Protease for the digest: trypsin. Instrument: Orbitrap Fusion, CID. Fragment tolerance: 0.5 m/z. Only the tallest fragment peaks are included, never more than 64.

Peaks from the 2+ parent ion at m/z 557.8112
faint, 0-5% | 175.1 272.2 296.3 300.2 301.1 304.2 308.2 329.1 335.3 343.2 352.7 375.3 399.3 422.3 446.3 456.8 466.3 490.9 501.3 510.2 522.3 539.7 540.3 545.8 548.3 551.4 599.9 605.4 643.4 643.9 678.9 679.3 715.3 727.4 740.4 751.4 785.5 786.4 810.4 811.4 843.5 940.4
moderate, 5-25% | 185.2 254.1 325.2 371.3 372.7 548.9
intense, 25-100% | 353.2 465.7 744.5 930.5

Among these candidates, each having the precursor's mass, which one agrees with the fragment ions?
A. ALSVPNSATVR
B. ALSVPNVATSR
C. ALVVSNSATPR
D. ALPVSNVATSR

Answer A: ALSVPNSATVR. Match counts for b and y ions: 15 for A, 12 for B, 8 for C and 6 for D.

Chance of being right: 0.99
Identified fragments:
744.5,y7
465.7,y9(2+)
353.2,b4-18
930.5,y9
548.9,precursor-18(2+)
371.3,b4
254.1,b3-18
372.7,y7(2+)
185.2,b2
343.2,a4
272.2,b3
843.5,y8
422.3,y8(2+)
375.3,y3
456.8,y9-18(2+)